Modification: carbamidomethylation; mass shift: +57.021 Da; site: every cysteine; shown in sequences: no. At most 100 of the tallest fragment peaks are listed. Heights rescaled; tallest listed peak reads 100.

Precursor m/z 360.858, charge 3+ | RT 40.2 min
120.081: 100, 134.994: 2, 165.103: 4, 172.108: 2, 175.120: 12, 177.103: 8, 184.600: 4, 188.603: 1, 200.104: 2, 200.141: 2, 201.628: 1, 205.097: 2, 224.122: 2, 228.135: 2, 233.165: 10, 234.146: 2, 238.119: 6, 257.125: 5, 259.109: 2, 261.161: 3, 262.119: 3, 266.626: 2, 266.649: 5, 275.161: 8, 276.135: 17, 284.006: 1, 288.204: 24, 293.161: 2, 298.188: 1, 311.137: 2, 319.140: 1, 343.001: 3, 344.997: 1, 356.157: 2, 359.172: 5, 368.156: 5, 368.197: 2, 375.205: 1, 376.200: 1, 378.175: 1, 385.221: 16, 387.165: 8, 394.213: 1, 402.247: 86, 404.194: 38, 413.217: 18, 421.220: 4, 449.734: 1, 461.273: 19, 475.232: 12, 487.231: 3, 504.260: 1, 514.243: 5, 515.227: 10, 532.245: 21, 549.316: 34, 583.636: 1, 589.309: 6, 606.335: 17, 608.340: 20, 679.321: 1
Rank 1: FQQAGFNLR
Match confidence: secure
Formula: C49H73N15O13
Theoretical neutral mass: 1079.5512 Da
Cleavages seen: 7 of 8
Protein match: Ubiquitin carboxyl-terminal hydrolase 16 (USP16, Q9Y5T5)
Protein positions: 700-708
Order taken from the database: F1-Q2
Peaks accounted for:
* 120.081 = immonium F
* 172.108 = int. QA-CO
* 175.120 = y1
* 177.103 = int. GF-CO
* 200.104 = int. QA
* 200.141 = int. NL-CO
* 201.628 = y3++
* 205.097 = int. GF
* 228.135 = int. NL
* 257.125 = int. QQ
* 259.109 = b2-NH3
* 262.119 = int. FN
* 266.649 = y4-NH3++
* 275.161 = y4++
* 276.135 = b2
* 288.204 = y2
* 319.140 = int. GFN
* 375.205 = int. FNL
* 376.200 = a3
* 385.221 = y3-NH3
* 387.165 = b3-NH3
* 402.247 = y3
* 404.194 = b3
* 475.232 = b4
* 514.243 = b5-H2O
* 515.227 = b5-NH3
* 549.316 = y4
* 589.309 = y5-NH3
* 606.335 = y5
* 679.321 = b6

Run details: The sample material stems from Homo sapiens. Proteins were digested with trypsin. Note that fragmentation was by HCD.